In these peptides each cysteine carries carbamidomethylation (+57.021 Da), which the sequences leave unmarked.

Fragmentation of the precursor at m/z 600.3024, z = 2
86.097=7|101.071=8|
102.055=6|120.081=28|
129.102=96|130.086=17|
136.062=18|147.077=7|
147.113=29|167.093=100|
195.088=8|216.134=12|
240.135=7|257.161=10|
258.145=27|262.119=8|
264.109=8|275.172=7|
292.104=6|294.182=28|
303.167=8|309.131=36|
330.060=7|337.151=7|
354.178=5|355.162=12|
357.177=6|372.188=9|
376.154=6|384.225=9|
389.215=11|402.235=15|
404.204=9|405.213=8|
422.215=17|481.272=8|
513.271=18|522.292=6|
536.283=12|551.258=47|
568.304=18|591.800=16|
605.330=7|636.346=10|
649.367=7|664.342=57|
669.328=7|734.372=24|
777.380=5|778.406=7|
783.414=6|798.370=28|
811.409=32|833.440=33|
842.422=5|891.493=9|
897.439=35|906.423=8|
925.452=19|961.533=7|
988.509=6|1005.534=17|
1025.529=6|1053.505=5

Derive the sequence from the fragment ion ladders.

Precursor record: m/z 600.3024 | charge 2+ | neutral mass 1198.590 Da.

y series (read from the C-terminus; start 19.018, water plus a proton):
y1 147.113: +128.095 = K
y2 294.182: +147.069 = F
y4 522.292: +228.110 = possibly D + L/I, or E + V, or M + P
y5 669.328: +147.036 = M(+15.99)
y6 798.370: +129.042 = E
y7 897.439: +99.069 = V
y8 1025.529: +128.090 = K
Gap from the last y ion to MH+: 174.07 = tentatively S + S

The b ions, taken from the N-terminus, build up from a proton (1.007):
b 303.167: +302.160 = a gap of unknown composition
b 402.235: +99.068 = V
b 777.380: +375.145 = a gap of unknown composition
b 906.423: +129.043 = E
Last b ion to MH+ minus water: 275.16 = possibly F + K

From b 777.380, y 522.292 and the neutral mass: 99.07 = V

These singly charged ions give only part of the sequence: {174.07}KVEM[+15.9949]VEFK.

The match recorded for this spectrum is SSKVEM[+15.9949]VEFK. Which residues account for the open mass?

- SS: calculated 174.064, observed 174.07
The peptide's calculated mass is 1198.590 Da.

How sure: almost certain, 99%
Explained peaks:
102.055 → imm(E)
120.081 → imm(F)
129.102 → y1-H2O
130.086 → y1-NH3
147.077 → a2
147.113 → y1
275.172 → a3
294.182 → y2
303.167 → b3
376.154 → int(VEM[+15.9949])
384.225 → b4-H2O
402.235 → b4
405.213 → y3-H2O
481.272 → y8-CH4SO++
513.271 → y8++
522.292 → y4
568.304 → parent-CH4SO++
605.330 → y5-CH4SO
669.328 → y5
734.372 → y6-CH4SO
777.380 → b7
798.370 → y6
833.440 → y7-CH4SO
842.422 → b8-CH4SO
897.439 → y7
906.423 → b8
961.533 → y8-CH4SO
1025.529 → y8